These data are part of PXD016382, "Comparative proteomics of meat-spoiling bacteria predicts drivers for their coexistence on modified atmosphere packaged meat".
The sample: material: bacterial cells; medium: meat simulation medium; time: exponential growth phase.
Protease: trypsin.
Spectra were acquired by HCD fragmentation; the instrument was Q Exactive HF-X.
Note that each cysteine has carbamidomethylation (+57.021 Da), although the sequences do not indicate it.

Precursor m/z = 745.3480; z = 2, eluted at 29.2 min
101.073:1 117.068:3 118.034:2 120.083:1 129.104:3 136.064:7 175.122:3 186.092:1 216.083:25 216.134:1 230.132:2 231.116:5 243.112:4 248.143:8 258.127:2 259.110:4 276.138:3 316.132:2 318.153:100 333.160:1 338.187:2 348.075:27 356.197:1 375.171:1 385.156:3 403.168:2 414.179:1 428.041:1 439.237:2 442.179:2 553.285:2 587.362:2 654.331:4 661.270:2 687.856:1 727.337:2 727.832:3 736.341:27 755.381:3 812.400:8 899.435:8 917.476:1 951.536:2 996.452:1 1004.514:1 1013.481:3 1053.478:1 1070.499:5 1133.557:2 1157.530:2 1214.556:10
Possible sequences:
  QFGSGNSGTTNTYR: 0.99
Calculated mass: 1488.6593 Da; Precursor error: +14.8 ppm; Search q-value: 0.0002; Organism: Carnobacterium divergens; Neutral mass: 1488.681 Da
Interpreted peaks:
736.341 → parent-H2O++
1214.556 → y12
248.143 → a2
812.400 → y7
899.435 → y8
1070.499 → y10
259.110 → b2-NH3
654.331 → y5
175.122 → y1
276.138 → b2
1013.481 → y9
755.381 → y6
338.187 → y2
439.237 → y3
553.285 → y4
1157.530 → y11
258.127 → b2-H2O
403.168 → b4-NH3
316.132 → b3-NH3
661.270 → b7-NH3
101.073 → a1
333.160 → b3
1053.478 → y10-NH3
996.452 → y9-NH3
120.083 → imm(F)